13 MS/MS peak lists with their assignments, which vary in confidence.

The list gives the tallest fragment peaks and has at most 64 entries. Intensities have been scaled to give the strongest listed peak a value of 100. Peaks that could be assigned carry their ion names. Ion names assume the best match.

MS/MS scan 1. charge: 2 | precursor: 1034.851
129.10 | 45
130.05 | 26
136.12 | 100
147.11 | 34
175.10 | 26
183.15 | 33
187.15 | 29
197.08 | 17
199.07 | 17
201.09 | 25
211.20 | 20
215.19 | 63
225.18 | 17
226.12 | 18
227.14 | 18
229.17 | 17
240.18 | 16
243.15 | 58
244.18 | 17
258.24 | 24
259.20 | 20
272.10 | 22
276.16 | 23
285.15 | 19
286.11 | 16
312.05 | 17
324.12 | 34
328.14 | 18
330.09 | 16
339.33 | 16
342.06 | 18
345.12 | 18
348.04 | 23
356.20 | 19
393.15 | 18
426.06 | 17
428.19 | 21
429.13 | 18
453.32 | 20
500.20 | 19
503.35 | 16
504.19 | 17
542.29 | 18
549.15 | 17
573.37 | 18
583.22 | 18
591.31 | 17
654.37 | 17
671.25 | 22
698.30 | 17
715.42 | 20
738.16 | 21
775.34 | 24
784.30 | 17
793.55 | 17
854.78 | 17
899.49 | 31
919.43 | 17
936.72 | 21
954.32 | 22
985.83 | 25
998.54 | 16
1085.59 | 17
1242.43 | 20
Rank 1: no reliable match

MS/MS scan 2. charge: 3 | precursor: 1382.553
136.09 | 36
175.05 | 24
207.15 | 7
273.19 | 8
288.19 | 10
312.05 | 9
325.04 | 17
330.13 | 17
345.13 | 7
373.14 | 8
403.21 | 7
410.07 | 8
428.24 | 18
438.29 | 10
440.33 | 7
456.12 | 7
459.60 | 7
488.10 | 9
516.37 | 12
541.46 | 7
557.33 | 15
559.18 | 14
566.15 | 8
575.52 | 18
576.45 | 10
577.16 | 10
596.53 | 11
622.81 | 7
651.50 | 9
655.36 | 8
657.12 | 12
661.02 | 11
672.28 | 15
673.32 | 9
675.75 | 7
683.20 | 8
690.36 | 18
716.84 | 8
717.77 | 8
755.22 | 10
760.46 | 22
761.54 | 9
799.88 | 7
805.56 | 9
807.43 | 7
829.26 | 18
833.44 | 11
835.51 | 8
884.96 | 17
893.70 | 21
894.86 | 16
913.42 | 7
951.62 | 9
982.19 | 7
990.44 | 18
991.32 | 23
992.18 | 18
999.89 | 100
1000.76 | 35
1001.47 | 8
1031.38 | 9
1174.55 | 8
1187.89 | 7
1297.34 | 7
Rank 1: none found

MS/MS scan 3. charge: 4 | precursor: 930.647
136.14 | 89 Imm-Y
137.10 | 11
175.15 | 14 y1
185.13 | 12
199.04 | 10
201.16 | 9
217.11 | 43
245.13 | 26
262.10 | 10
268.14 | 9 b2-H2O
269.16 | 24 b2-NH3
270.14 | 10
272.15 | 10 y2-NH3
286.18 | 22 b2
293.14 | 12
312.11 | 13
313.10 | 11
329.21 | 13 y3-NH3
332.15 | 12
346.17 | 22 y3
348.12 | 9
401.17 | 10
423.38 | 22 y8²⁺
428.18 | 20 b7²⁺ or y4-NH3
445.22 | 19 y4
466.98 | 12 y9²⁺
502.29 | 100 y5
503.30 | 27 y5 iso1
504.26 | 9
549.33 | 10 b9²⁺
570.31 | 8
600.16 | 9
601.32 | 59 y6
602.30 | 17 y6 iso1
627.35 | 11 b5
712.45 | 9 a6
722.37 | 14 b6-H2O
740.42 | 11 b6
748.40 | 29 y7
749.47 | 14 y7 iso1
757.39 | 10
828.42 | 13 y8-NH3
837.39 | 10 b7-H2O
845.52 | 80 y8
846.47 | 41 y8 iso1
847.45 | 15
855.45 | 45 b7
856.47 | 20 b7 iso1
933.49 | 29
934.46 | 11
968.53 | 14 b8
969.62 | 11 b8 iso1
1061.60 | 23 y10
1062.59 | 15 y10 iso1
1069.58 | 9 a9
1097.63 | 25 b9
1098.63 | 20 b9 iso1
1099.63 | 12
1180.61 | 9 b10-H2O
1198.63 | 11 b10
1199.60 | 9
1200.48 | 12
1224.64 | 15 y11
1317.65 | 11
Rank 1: ERPPFIDLETFNAGS[Phospho]DAGS[Phospho]DSEYESPFVGVGNR, very low, 30%; or ERPPFIDLETFNAGSDAGS[Phospho]DS[Phospho]EYESPFVGVGNR, very low, 30%; or ERPPFIDLETFNAGS[Phospho]DAGSDS[Phospho]EYESPFVGVGNR, very low, 25%

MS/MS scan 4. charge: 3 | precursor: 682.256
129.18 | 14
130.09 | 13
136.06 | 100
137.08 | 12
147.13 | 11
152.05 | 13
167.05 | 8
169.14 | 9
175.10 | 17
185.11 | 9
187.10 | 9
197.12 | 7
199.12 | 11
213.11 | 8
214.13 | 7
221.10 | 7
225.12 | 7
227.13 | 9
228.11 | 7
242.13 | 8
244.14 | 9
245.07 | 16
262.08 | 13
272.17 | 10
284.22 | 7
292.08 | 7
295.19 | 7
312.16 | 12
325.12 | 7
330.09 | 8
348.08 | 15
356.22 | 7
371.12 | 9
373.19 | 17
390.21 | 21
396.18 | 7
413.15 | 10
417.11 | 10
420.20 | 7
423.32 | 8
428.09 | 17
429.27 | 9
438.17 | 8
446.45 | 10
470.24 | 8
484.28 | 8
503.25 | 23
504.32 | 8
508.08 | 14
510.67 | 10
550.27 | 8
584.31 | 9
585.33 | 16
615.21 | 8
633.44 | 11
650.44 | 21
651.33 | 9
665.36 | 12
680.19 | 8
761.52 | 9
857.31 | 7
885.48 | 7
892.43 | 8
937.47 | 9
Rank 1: unidentified

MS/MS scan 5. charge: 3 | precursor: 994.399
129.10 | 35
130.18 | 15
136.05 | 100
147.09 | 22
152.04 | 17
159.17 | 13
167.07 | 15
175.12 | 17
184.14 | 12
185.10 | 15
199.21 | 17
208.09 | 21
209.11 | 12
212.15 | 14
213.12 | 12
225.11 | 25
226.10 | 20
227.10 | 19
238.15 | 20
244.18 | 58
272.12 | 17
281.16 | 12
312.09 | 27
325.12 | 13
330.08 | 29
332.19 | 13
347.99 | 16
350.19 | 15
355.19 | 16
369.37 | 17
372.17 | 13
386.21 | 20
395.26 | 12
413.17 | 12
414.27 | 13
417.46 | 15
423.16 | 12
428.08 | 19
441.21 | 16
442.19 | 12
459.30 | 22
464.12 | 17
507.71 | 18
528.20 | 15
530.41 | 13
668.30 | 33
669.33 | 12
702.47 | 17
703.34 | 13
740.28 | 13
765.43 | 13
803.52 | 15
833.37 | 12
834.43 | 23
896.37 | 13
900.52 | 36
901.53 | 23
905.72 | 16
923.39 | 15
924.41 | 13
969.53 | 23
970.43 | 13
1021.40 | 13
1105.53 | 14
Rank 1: unknown

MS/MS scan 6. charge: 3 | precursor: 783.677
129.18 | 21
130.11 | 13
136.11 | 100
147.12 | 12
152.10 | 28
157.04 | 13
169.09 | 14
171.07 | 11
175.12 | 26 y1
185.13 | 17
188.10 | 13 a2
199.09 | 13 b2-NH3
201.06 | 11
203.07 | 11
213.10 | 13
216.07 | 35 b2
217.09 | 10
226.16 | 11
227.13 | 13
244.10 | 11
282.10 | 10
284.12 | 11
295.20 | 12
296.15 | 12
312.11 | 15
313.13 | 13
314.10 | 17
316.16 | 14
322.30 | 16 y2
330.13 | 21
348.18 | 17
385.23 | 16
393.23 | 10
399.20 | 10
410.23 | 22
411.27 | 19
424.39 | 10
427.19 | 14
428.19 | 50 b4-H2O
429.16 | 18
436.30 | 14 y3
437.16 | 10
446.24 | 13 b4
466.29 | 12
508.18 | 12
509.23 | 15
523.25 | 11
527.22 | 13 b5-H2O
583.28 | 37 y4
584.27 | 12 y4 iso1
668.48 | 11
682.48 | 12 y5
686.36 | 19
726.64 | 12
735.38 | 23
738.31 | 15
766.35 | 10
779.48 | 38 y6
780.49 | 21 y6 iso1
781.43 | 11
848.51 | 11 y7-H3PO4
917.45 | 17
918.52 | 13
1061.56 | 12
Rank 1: NTETVPSQNNSGSSS[Phospho]PVFNFR, medium, 75%; or NTETVPS[Phospho]QNNSGSSSPVFNFR, very low, 5%; or NTETVPSQNNSGSS[Phospho]SPVFNFR, very low, 5%
Protein: Calmodulin-regulated spectrin-associated protein 3 (Camsap3, Q80VC9)

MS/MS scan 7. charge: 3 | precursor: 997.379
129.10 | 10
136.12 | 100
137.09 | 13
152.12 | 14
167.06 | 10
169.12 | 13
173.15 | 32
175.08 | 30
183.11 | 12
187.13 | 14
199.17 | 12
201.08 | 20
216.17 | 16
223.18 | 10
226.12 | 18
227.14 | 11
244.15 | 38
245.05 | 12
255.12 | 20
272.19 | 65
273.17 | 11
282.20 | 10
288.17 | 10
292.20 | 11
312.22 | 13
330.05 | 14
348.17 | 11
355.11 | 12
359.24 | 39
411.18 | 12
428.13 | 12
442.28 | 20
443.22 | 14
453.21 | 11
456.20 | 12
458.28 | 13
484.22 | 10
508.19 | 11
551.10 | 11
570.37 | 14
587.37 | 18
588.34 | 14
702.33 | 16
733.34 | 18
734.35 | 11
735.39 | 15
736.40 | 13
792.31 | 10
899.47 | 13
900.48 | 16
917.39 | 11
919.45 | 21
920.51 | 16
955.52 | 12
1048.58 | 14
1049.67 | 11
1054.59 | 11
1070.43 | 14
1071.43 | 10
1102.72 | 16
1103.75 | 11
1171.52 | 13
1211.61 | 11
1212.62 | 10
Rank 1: no peptide assigned

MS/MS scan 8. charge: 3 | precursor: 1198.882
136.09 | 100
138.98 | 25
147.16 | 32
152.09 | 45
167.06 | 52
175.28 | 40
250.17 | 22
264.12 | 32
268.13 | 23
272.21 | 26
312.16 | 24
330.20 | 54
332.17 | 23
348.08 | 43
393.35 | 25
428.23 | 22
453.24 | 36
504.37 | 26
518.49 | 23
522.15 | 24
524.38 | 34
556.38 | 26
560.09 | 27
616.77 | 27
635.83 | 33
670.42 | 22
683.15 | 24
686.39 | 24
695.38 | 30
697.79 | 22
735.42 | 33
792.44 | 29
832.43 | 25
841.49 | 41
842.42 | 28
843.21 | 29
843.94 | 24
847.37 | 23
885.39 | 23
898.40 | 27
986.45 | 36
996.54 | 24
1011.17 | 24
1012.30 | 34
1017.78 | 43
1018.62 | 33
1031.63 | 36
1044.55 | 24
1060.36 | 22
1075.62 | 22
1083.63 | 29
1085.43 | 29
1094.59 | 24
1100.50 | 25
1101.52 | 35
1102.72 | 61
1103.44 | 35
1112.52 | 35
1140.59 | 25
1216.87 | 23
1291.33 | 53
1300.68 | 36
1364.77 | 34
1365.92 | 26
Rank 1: unknown

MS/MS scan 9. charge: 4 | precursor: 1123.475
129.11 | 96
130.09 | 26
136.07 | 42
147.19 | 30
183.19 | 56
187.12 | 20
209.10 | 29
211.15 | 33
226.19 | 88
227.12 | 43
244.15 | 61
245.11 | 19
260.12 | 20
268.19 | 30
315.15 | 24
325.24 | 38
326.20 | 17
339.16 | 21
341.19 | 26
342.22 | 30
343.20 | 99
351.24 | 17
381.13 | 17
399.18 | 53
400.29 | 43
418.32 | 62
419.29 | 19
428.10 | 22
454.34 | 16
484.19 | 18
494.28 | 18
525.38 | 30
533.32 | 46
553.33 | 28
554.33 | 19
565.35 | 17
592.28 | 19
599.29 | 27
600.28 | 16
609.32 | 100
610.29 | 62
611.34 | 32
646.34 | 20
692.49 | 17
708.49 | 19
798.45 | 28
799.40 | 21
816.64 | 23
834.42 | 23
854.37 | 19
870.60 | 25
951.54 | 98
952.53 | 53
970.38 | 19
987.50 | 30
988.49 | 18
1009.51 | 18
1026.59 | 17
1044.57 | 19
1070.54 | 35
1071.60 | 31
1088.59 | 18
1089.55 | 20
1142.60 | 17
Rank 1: no reliable match

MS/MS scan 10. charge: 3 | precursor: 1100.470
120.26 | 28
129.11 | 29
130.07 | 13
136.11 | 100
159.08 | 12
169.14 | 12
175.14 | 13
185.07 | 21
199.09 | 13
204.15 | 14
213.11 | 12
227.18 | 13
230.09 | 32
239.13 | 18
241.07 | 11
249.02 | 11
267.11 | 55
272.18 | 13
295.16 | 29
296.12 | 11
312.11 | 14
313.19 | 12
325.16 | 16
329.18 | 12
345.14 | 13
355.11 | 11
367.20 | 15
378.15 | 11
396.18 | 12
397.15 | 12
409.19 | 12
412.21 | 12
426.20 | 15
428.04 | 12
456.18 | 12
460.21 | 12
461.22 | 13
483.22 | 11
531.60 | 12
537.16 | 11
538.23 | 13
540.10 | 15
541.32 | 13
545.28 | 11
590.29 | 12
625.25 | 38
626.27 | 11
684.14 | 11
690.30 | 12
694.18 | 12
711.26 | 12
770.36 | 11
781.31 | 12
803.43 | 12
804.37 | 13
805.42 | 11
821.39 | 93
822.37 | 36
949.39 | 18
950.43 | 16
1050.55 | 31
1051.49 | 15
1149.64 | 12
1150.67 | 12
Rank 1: no peptide assigned

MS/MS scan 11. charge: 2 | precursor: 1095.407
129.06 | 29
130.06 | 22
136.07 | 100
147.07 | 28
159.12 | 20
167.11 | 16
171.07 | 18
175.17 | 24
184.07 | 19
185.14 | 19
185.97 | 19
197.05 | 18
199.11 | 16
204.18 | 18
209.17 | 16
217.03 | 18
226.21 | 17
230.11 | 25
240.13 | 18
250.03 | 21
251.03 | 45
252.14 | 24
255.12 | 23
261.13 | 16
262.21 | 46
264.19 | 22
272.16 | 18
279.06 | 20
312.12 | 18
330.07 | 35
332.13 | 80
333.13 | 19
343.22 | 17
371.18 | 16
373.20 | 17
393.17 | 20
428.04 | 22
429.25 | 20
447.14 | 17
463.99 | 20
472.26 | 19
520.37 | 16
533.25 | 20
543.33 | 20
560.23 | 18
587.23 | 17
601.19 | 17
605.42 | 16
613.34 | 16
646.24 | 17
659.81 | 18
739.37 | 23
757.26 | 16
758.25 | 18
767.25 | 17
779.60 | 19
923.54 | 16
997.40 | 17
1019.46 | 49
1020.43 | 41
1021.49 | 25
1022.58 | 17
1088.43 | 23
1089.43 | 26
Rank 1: unidentified

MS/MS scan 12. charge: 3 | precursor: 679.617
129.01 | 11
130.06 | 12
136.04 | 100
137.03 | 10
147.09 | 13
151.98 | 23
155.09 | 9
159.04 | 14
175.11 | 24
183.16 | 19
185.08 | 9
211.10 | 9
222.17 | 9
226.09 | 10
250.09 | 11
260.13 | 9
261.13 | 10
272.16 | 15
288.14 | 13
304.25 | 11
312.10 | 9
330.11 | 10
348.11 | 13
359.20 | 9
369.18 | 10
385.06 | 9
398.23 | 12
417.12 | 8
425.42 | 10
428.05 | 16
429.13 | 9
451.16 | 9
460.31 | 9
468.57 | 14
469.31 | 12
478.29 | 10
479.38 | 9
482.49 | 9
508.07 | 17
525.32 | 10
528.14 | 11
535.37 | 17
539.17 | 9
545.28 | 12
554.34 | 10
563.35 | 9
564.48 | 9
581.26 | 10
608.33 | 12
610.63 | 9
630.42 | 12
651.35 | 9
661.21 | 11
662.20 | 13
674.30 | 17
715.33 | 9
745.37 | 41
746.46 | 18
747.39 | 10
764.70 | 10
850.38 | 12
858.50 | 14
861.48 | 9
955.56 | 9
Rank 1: no reliable match

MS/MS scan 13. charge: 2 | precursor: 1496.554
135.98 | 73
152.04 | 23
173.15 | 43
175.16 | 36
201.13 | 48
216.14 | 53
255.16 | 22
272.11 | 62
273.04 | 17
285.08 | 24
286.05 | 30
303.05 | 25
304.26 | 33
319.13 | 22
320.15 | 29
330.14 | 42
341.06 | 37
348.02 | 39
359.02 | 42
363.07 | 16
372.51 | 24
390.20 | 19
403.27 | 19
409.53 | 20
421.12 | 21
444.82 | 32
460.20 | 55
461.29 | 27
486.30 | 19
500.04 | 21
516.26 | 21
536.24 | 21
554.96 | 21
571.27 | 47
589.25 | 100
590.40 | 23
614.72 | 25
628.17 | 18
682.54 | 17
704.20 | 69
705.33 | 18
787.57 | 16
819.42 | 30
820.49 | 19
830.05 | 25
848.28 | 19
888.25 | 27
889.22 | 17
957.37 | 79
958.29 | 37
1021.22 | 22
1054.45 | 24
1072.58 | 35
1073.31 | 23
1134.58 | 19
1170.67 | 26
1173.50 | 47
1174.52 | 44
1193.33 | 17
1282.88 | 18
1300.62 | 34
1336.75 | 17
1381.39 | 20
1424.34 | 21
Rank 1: not identified

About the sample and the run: Organism: Mus musculus. The spectra were recorded on Orbitrap Fusion Lumos. Fragment m/z values are accurate only to about 0.5.